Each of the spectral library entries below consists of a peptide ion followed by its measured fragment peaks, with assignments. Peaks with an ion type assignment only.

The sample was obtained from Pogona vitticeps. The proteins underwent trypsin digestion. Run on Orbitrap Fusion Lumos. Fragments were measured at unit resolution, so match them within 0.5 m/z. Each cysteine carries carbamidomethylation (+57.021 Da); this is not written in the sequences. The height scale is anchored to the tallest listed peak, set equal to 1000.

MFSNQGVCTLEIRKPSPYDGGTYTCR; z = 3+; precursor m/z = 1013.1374
251.16 ; intensité 121 = a2 | 279.15 ; intensité 62 = b2 | 366.26 ; intensité 34 = b3 |
480.25 ; intensité 32 = b4 | 595.49 ; intensité 43 = y10^2 | 608.33 ; intensité 41 = b5 |
747.34 ; intensité 41 = b7-NH3 | 810.89 ; intensité 33 = y21^3 | 814.41 ; intensité 294 = y7 |
829.64 ; intensité 146 = y14^2 | 853.48 ; intensité 60 = y22^3 | 886.22 ; intensité 249 = y15^2 |
891.73 ; intensité 102 = y23^3 | 920.77 ; intensité 252 = y24^3 | 924.24 ; intensité 29 = b8 |
929.41 ; intensité 65 = y8 | 941.67 ; intensité 38 = y16-H2O^2 | 950.76 ; intensité 158 = y16^2 |
998.11 ; intensité 29 = y17-H2O^2 | 1057.76 ; intensité 272 = y18^2 | 1092.46 ; intensité 44 = y9 |
1103.55 ; intensité 35 = b19-H2O^2 | 1112.78 ; intensité 77 = b19^2 | 1137.80 ; intensité 900 = y19^2 |
1187.33 ; intensité 284 = y20^2 | 1189.51 ; intensité 86 = y10 | 1206.95 ; intensité 103 = y21-H2O^2 or y21-NH3^2 |
1215.82 ; intensité 1000 = y21^2 | 1279.87 ; intensité 267 = y22^2 | 1336.89 ; intensité 194 = y23^2 |
1371.46 ; intensité 130 = y24-H2O^2 or y24-NH3^2 | 1373.60 ; intensité 192 = y12 | 1380.41 ; intensité 597 = y24^2 |
1501.68 ; intensité 50 = y13 | 1664.87 ; intensité 37 = b14 | 1945.92 ; intensité 29 = b17
Probability correct: 99%

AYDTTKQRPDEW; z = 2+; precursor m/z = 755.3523
207.18 ; intensité 423 = a2 | 217.12 ; intensité 357 = b2-H2O | 350.22 ; intensité 227 = b3 |
546.35 ; intensité 249 = y4 | 638.53 ; intensité 647 = y10^2 | 702.39 ; intensité 511 = y5 |
720.09 ; intensité 634 = y11^2 | 746.57 ; intensité 889 = precursor-H2O^2 | 808.53 ; intensité 282 = b7 |
830.44 ; intensité 857 = y6 | 958.54 ; intensité 450 = y7 | 964.52 ; intensité 421 = b8 |
1059.57 ; intensité 746 = y8 | 1160.62 ; intensité 503 = y9 | 1275.62 ; intensité 1000 = y10
Probability correct: 99%

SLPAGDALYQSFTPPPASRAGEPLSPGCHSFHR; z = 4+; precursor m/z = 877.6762
687.82 ; intensité 202 = y19^3 | 868.29 ; intensité 91 = y24-H2O^3 | 874.45 ; intensité 103 = y24^3 |
982.32 ; intensité 228 = y18^2 or b29-H2O^3 | 997.56 ; intensité 137 = y8 | 1030.88 ; intensité 316 = y19^2 |
1070.85 ; intensité 123 = y30^3 or y20-NH3^2 | 1079.37 ; intensité 1000 = y20^2 | 1084.52 ; intensité 78 = y9 |
1107.72 ; intensité 64 = b22^2 | 1129.83 ; intensité 283 = y21^2 | 1246.85 ; intensité 312 = y23^2 |
1294.60 ; intensité 59 = y11 | 1392.43 ; intensité 113 = y25^2
Probability correct: 99%

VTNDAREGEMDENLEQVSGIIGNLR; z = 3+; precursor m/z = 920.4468
201.21 ; intensité 38 = b2 | 459.29 ; intensité 177 = y4 | 572.41 ; intensité 215 = y5 |
609.73 ; intensité 47 = b11^2 | 657.42 ; intensité 42 = b6 | 674.46 ; intensité 76 = b12^2 |
685.53 ; intensité 76 = y6 | 731.43 ; intensité 169 = b13^2 | 742.49 ; intensité 343 = y7 |
788.01 ; intensité 219 = b14^2 | 811.53 ; intensité 39 = y8-H2O | 829.47 ; intensité 1000 = y8 |
843.54 ; intensité 129 = b15-H2O^2 or b8 | 852.44 ; intensité 94 = b15^2 | 928.59 ; intensité 433 = y9 |
966.14 ; intensité 77 = b17^2 | 972.45 ; intensité 145 = b9 | 1039.69 ; intensité 77 = y10-NH3 |
1056.63 ; intensité 419 = y10 | 1103.51 ; intensité 123 = b10 | 1165.75 ; intensité 41 = y21^2 |
1167.65 ; intensité 82 = y11-H2O | 1185.65 ; intensité 343 = y11 | 1218.54 ; intensité 167 = b11 |
1280.80 ; intensité 62 = y12-H2O | 1298.69 ; intensité 72 = y12 | 1347.58 ; intensité 198 = b12 |
1412.80 ; intensité 34 = y13 | 1444.63 ; intensité 38 = b13-NH3 | 1461.58 ; intensité 257 = b13 |
1574.67 ; intensité 160 = b14 | 1686.73 ; intensité 47 = b15-NH3 | 1703.68 ; intensité 264 = b15 |
1831.76 ; intensité 58 = b16
Probability correct: 99%

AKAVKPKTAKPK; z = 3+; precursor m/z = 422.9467
183.17 ; intensité 54 = b2-NH3 | 200.15 ; intensité 76 = b2 | 226.27 ; intensité 160 = y2-H2O |
244.19 ; intensité 151 = y2 | 370.35 ; intensité 71 = b4 | 372.40 ; intensité 66 = y3 |
385.44 ; intensité 112 = y7^2 | 399.49 ; intensité 316 = y11^3 | 417.23 ; intensité 363 = precursor-H2O^3 |
443.39 ; intensité 83 = y4 | 449.46 ; intensité 236 = y8^2 | 498.80 ; intensité 126 = y9^2 |
512.51 ; intensité 74 = b10^2 | 525.50 ; intensité 321 = y10-H2O^2 | 534.59 ; intensité 1000 = y10^2 |
544.37 ; intensité 138 = y5 | 598.57 ; intensité 159 = y11^2 | 654.50 ; intensité 67 = y6-H2O |
751.52 ; intensité 79 = y7-H2O | 769.53 ; intensité 642 = y7 | 824.55 ; intensité 138 = b8 |
897.66 ; intensité 74 = y8
Probability correct: 99%